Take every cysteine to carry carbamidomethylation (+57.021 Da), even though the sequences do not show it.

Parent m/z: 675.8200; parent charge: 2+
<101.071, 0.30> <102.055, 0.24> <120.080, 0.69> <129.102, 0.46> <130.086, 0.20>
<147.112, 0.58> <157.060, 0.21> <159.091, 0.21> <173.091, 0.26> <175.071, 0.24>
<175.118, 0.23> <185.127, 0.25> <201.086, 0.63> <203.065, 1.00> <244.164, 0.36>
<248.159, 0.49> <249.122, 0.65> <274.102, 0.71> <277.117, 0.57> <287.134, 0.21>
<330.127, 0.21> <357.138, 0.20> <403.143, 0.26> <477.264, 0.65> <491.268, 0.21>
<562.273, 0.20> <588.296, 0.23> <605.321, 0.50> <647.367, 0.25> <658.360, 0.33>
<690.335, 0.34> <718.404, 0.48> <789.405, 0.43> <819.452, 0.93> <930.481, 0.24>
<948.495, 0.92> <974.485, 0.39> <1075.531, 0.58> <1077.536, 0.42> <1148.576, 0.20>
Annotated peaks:
147.112: y1
248.159: y2
477.264: y4
605.321: y5
718.404: y6
819.452: y7
948.495: y8
1077.536: y9
1148.576: y10
203.065: b2
274.102: b3
403.143: b4
129.102: y1-H2O
130.086: y1-NH3
588.296: y5-NH3
930.481: y8-H2O
175.071: a2
173.091: int(AE-CO)
201.086: int(AE)
330.127: int(AEE)
101.071: Q immonium
102.055: E immonium
Candidates, best first:
* SDAEETLQTQTK | 99%
Mods: none
Monoisotopic mass: 1349.6311 Da
Bond coverage: 9 of 11
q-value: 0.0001
Protein: Early endosome antigen 1-like (LOC116305142, A0A6P8IUA8)
Residues: 534-545
Observed mass: 1349.625 Da
Peptide ends: one end was not made by the enzyme
Residues whose order the peaks leave open: S1-D2, T9-Q10

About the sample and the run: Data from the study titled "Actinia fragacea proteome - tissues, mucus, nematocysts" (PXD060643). The sample was obtained from Actinia fragacea. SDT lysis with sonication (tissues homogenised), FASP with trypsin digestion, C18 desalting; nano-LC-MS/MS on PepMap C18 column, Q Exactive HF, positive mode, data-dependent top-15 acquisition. Conditions of this sample: extract: SDT buffer protein extract, trypsin digest. Digested with trypsin. Spectra were acquired by HCD fragmentation; the instrument was Q Exactive HF.